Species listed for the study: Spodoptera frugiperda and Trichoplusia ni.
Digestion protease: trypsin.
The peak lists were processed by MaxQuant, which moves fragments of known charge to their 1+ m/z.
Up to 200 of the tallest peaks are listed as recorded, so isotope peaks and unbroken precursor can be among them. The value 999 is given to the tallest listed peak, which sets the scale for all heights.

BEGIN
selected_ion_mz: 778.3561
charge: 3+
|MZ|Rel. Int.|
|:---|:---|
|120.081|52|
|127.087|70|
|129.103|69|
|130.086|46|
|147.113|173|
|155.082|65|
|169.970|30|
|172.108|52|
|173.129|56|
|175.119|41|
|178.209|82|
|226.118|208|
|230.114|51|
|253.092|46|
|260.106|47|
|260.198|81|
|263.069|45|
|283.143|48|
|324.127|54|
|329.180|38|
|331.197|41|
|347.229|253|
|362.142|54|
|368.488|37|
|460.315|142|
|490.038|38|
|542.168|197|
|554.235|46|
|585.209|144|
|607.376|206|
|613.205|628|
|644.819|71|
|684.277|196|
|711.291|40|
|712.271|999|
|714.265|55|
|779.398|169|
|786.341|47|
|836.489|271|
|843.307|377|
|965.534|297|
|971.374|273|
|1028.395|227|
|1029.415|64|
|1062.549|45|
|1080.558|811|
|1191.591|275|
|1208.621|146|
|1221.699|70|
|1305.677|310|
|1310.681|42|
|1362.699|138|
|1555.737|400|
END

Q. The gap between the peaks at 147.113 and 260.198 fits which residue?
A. The interval measures 113.085 and matches leucine or isoleucine (L/I), residue mass 113.084.

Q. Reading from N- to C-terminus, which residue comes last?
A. Lysine, i.e. K.

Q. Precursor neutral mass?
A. Taking the proton mass 1.00728 off the m/z and then multiplying by 3 gives 2332.046 Da.

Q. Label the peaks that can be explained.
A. imm F 120.081, int. GP-CO 127.087, y1-H2O 129.103, y1-NH3 130.086, y1 147.113, int. GP 155.082, int. PQ 226.118, int. TQ 230.114, int. HD 253.092, int. MQ 260.106, y2 260.198, int. QGP 283.143, y3 347.229, y4 460.315, b4 542.168, a5 585.209, b5 613.205, y11-NH3^2 644.819, a6 684.277, b6 712.271, y7 836.489, b7 843.307, y8 965.534, b8 971.374, b9 1028.395, y9-H2O 1062.549, y9 1080.558, y10-NH3 1191.591, y10 1208.621, y11 1305.677, y12 1362.699

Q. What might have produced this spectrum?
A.
1. C[Carbamidomethyl]EHDAVMQGPQN[Deamidated]ETQFLSIK (firm)

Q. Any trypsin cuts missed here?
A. No missed cleavages.